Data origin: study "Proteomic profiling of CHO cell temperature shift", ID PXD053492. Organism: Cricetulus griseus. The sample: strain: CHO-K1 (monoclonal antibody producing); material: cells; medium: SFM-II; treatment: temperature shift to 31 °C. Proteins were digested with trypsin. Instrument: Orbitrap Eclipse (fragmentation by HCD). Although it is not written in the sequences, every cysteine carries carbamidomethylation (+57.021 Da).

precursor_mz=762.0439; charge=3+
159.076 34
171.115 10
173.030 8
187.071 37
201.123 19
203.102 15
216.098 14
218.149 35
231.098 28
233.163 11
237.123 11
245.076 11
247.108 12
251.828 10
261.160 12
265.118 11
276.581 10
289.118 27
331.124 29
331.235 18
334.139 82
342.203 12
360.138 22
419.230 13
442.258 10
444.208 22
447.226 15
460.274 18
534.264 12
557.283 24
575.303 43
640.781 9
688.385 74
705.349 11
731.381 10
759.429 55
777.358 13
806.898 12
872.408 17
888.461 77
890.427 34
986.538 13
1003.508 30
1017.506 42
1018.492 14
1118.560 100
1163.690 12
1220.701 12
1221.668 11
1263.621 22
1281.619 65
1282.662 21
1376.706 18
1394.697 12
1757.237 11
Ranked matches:
- DAFLSQDLLYTEEALDEIAK [confident]
Mods: none
Chemical formula: C102H158N22O37
Theoretical neutral mass: 2283.1158 Da
Error: -2.6 ppm
Bonds covered: 15 of 19
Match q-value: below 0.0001
Peak assignments: 159.08: a2, 187.07: b2, 201.12: y2-NH3, 203.10: TE-CO internal, 216.10: SQ internal, 218.15: y2, 231.10: TE internal, 233.16: FL-CO internal, 237.12: YT-CO internal, 245.08: DE internal, 247.11: YT-H2O internal, 261.16: FL internal, 265.12: YT internal, 331.12: SQD internal, 331.24: y3, 334.14: b3, 342.20: DLL internal, 360.14: TEE internal, 419.23: a4, 442.26: y4-H2O, 444.21: LSQD internal, 447.23: b4, 460.27: y4, 534.26: b5, 557.28: y5-H2O, 575.30: y5, 688.39: y6, 759.43: y7, 872.41: b8-H2O, 888.46: y8, 890.43: b8, 1003.51: b9, 1017.51: y9, 1118.56: y10, 1263.62: y11-H2O, 1281.62: y11, 1376.71: y12-H2O, 1394.70: y12